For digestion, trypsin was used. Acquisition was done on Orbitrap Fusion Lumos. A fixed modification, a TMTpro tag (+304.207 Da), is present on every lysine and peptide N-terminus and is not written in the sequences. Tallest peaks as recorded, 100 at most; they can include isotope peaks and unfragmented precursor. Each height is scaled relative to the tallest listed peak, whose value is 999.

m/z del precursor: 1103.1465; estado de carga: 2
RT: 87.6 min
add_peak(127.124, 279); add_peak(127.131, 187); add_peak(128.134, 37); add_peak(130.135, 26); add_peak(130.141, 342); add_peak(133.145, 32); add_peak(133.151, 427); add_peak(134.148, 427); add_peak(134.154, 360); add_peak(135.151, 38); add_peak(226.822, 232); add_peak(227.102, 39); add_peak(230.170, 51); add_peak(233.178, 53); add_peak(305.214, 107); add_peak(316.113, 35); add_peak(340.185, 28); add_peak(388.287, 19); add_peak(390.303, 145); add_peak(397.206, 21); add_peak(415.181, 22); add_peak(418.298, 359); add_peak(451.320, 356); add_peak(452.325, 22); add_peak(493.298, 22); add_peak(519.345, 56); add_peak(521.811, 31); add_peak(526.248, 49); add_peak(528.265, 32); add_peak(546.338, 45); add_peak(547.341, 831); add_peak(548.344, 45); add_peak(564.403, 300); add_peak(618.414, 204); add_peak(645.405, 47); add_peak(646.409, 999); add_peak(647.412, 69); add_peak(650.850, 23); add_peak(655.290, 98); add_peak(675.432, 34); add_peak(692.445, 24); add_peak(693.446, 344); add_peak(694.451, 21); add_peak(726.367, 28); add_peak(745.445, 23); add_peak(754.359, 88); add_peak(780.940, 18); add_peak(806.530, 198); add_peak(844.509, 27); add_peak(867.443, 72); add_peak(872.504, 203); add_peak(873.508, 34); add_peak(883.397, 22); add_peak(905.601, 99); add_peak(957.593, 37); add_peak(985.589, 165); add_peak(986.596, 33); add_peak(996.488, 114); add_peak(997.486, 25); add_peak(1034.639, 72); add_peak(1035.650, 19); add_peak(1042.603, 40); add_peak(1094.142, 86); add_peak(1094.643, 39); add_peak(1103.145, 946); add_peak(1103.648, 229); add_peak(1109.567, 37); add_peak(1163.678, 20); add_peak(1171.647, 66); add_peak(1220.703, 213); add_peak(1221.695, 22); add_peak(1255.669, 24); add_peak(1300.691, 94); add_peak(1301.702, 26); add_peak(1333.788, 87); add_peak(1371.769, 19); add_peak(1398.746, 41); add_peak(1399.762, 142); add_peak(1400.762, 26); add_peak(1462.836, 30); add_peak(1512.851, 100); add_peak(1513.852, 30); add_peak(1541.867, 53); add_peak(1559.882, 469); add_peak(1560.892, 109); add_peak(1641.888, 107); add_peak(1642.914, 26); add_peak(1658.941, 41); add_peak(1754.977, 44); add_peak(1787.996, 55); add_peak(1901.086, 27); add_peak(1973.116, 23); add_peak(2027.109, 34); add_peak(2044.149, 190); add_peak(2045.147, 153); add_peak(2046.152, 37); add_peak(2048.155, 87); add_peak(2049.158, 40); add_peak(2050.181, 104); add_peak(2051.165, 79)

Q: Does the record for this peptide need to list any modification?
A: None.

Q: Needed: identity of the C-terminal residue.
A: It is lysine (K).

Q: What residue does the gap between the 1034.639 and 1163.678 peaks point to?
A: The gap comes to 129.039. The residue that fits is glutamate (E), residue mass 129.043.

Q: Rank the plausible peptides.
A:
* IEVPEIGEEVIEIK (confidence 99%)

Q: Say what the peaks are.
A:
- tag reporter, 127.124
- tag reporter, 127.131
- tag reporter, 128.134
- tag reporter, 130.135
- tag reporter, 130.141
- tag reporter, 133.145
- tag reporter, 133.151
- tag reporter, 134.148
- tag reporter, 134.154
- tag reporter, 135.151
- PE internal, 227.102
- intact tag, 305.214
- GEE internal, 316.113
- PEI internal, 340.185
- a1, 390.303
- PEIG internal, 397.206
- GEEV internal, 415.181
- b1, 418.298
- y1, 451.320
- y1 M+1, 452.325
- a2, 519.345
- PEIGE internal, 526.248
- b2, 547.341
- b2 M+1, 548.344
- y2, 564.403
- a3, 618.414
- b3, 646.409
- b3 M+1, 647.412
- PEIGEE internal, 655.290
- y3-18, 675.432
- y3, 693.446
- y3 M+1, 694.451
- y4, 806.530
- a5, 844.509
- b5, 872.504
- b5 M+1, 873.508
- y5, 905.601
- a6, 957.593
- b6, 985.589
- b6 M+1, 986.596
- y6, 1034.639
- y6 M+1, 1035.650
- b7, 1042.603
- parent-18^2+, 1094.142
- parent-18^2+ M+1, 1094.643
- parent^2+, 1103.145
- parent^2+ M+1, 1103.648
- y7, 1163.678
- b8, 1171.647
- y8, 1220.703
- b9, 1300.691
- b9 M+1, 1301.702
- y9, 1333.788
- a10, 1371.769
- b10, 1399.762
- b10 M+1, 1400.762
- y10, 1462.836
- b11, 1512.851
- b11 M+1, 1513.852
- y11-18, 1541.867
- y11, 1559.882
- y11 M+1, 1560.892
- b12, 1641.888
- y12, 1658.941
- b13, 1754.977
- y13, 1787.996

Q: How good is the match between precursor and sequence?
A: m/z (calc) = 1103.1473; error = -0.7 ppm.

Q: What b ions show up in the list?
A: b1, b2, b3, b5, b6, b7, b8, b9, b10, b11, b12 and b13.

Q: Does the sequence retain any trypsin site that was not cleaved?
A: No site was missed.